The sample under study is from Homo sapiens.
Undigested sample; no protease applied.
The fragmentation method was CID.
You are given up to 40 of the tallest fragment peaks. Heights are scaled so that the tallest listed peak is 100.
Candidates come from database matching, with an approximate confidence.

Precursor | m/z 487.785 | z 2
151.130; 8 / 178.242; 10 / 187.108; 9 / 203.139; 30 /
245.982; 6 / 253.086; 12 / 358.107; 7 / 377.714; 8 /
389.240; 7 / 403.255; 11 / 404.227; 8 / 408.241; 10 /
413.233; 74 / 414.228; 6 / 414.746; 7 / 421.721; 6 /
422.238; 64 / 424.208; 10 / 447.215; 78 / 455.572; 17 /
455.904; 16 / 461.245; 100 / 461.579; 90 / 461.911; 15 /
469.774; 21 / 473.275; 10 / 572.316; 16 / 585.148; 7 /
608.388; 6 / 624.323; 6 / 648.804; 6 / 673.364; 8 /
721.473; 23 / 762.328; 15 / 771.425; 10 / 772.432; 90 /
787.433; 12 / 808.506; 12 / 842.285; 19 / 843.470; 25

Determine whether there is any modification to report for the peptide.
None to report.

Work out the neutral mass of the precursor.
A neutral mass of 973.555 Da follows from (m/z − 1.00728) × 2.

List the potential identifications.
1. SSRLQTVAL: very strong

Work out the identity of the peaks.
b7 = 772.43, b8-H2O 2+ = 413.23, b8 2+ = 422.24, y2 = 203.14, b8 = 843.47, b5 = 572.32, y4 = 403.26, b7-H2O 2+ = 377.71, b6 = 673.36

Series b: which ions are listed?
b5, b6, b7 and b8.